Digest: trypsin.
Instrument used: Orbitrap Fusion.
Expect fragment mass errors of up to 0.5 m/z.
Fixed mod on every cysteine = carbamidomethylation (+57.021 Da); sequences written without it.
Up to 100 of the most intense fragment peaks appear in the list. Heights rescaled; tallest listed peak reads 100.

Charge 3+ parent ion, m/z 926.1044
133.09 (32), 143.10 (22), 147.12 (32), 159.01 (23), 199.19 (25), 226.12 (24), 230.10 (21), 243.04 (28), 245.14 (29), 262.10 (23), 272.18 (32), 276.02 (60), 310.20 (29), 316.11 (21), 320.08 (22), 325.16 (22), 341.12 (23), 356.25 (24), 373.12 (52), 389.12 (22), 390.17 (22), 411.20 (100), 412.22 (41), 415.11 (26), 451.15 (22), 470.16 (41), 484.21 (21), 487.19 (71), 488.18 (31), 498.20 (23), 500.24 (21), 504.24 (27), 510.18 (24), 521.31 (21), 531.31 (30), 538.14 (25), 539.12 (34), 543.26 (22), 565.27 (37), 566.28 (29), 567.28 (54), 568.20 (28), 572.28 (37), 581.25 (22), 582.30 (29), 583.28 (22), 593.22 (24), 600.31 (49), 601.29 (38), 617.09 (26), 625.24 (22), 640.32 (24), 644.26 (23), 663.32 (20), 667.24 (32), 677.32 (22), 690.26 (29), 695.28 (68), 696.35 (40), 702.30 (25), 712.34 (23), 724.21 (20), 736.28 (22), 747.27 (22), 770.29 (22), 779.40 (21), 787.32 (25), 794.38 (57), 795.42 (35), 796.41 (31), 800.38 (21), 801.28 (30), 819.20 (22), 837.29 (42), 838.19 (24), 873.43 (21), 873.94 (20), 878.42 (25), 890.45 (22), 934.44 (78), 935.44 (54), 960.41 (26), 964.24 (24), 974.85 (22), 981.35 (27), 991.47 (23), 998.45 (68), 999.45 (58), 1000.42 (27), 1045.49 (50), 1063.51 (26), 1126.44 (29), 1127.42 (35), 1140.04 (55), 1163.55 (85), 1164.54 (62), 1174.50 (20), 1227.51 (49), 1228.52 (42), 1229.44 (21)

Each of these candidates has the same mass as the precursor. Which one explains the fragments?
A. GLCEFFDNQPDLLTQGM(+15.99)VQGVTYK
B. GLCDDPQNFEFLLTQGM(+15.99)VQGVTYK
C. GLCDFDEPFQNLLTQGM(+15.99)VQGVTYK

Choice C, GLCDFDEPFQNLLTQGM(+15.99)VQGVTYK. Matched b and y ion counts: 11 for A, 12 for B and 14 for C.

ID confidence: 99%
Annotated peaks: 143.10 -> a2, 147.12 -> y1, 310.20 -> y2, 411.20 -> y3, 510.18 -> y4, 567.28 -> y5, 593.22 -> b5, 677.32 -> y6-H2O, 690.26 -> b6-H2O, 695.28 -> y6, 696.35 -> y6 iso1, 794.38 -> y7, 795.42 -> y7 iso1, 837.29 -> b7, 838.19 -> b7 iso1, 934.44 -> b8, 935.44 -> b8 iso1, 998.45 -> y9, 1126.44 -> y10, 1174.50 -> b21-H2O(2+), 1227.51 -> y11, 1228.52 -> y11 iso1